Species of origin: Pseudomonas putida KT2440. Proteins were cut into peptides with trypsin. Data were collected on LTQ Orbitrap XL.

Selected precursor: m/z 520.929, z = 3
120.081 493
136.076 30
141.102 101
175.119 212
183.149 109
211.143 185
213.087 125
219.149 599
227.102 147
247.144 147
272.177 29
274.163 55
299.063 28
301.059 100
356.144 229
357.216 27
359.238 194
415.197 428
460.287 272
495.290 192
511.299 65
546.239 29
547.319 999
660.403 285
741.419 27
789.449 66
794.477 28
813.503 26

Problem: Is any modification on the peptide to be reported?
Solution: No, none to report.

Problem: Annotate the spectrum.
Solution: 175.119 y1, 359.238 y3, 460.287 y4, 547.319 y5, 274.163 y5++, 660.403 y6, 789.449 y7, 415.197 b3, 546.239 b4, 272.177 a2, 227.102 internal PE, 356.144 internal PEE

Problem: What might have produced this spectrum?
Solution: LWDMPEELSTALR (prob. 99%)

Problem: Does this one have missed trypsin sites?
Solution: There are none.

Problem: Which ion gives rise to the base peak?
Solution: mz=547.319; ion=y5; description=the last 5 residues (STALR), charge 1+